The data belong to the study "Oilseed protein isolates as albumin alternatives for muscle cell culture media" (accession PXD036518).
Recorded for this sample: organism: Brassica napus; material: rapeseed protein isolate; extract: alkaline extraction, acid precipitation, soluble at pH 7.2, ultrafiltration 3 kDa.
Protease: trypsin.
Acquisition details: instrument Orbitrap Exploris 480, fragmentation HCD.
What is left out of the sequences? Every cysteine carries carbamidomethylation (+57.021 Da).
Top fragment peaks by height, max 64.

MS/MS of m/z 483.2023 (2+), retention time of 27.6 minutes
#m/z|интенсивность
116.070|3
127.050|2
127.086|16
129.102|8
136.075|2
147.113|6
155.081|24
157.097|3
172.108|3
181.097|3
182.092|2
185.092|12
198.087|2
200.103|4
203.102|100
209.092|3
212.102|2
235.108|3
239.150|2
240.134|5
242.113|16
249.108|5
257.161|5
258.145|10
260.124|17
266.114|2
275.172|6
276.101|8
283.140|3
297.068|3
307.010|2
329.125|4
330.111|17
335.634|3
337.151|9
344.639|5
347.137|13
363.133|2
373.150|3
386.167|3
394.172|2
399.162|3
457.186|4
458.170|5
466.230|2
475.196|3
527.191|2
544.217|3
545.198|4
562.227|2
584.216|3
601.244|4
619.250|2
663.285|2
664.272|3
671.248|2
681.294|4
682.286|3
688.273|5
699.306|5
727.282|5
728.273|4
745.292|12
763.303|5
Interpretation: QAM(ox)QSGSGPS
Posterior probability: 0.99
Modified residues: oxidation on M3 | Molecular formula: C36H60N12O17S | Intensity explained: 69% | Bond coverage: 7 of 9 | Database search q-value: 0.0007 | Specificity: one end was not made by the enzyme | Residues whose order the peaks leave open: Q1-A2, P9-S10
Fragment matches: 127.086 is int(GP-CO); 155.081 is int(GP); 172.108 is a2; 182.092 is b2-H2O; 185.092 is y2-H2O; 200.103 is b2; 203.102 is y2; 242.113 is y3-H2O; 260.124 is y3; 276.101 is int(M(ox)Q); 283.140 is b3-CH4SO; 329.125 is b3-H2O; 330.111 is b3-NH3; 347.137 is b3; 363.133 is int(M(ox)QS); 386.167 is y5-H2O; 457.186 is b4-H2O; 458.170 is b4-NH3; 475.196 is b4; 544.217 is b5-H2O; 545.198 is b5-NH3; 562.227 is b5; 601.244 is b6-H2O; 619.250 is b6; 688.273 is b7-H2O; 699.306 is b8-CH4SO; 745.292 is b8-H2O; 763.303 is b8